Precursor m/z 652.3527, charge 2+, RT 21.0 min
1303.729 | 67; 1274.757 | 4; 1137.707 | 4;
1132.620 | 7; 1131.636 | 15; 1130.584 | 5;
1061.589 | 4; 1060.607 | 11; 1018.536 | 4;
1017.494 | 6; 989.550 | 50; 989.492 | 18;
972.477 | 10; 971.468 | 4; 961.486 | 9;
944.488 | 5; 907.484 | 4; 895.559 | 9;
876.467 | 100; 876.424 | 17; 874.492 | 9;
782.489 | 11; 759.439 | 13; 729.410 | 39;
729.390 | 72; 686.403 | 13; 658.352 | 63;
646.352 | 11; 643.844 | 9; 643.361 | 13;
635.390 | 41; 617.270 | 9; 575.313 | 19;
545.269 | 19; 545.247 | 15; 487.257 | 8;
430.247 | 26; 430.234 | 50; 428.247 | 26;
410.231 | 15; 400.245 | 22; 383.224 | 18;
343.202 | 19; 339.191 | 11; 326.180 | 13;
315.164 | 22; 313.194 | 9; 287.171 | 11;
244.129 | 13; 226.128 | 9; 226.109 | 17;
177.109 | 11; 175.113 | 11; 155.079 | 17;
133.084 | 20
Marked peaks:
155.079  b_2-18
175.113  y_1
226.128  b_3-18
244.129  b_3
287.171  a_4
315.164  b_4
326.180  y_3-17
343.202  y_3
410.231  b_5-18
428.247  b_5
430.234  y_8-17^2+
430.247  y_4
545.269  y_5
575.313  b_6
643.361  prec-18^2+
643.844  prec-17^2+
646.352  b_7
658.352  y_6
729.390  y_7
759.439  b_8
874.492  b_9
876.467  y_8
961.486  b_10
972.477  y_9-17
989.550  y_9
1060.607  y_10
1131.636  y_11
Peptide: ATAALFALDSPAR - 99%
Chemical formula: C58H94N16O18; Error: -1.8 ppm; Bond coverage: 10 of 12; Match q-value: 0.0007; Observed mass: 1302.691 Da

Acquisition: Sample details: organism: Mycobacterium bovis BCG; medium: Sauton medium; extract: SDS-PAGE gel band, in-gel trypsin digest. Enzymatic digestion was performed using trypsin. Source instrument: TripleTOF 5600.